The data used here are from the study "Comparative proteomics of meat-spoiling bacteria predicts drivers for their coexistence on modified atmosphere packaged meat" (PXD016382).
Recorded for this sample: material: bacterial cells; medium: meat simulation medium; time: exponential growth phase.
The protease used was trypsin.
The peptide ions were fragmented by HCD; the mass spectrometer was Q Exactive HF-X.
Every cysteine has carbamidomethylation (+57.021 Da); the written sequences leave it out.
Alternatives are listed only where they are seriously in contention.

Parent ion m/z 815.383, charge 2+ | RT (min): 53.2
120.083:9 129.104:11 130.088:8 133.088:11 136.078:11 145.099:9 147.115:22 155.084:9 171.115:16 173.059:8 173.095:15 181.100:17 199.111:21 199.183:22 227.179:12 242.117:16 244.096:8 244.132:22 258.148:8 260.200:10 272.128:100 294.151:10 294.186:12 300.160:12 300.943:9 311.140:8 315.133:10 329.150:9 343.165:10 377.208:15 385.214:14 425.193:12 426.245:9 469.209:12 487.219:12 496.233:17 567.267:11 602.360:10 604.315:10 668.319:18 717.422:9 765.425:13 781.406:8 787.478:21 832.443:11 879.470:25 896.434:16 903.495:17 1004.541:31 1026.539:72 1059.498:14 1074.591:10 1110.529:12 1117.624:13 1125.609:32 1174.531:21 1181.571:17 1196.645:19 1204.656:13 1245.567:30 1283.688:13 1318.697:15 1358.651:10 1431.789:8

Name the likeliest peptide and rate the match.
  DGVIADYDITAAMM[+15.9949]K [85%]

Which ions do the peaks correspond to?
129.104 y1-H2O; 130.088 y1-NH3; 136.078 Y immonium; 147.115 y1; 173.059 b2; 244.132 a3; 272.128 b3; 294.151 y2; 300.160 int(IAD); 385.214 b4; 425.193 y3; 496.233 y4; 567.267 y5; 668.319 y6; 781.406 y7; 896.434 y8; 1059.498 y9; 1110.529 y10-CH4SO; 1174.531 y10; 1181.571 y11-CH4SO; 1245.567 y11; 1358.651 y12
Likely interfering peptide: ATSSSAVFNYNDILK, 2+, precursor 815.42. Ions: 173.095 b2; 260.200 y2; 602.360 y5; 765.425 y6; 879.470 y7; 1026.539 y8; 1125.609 y9; 1196.645 y10; 1283.688 y11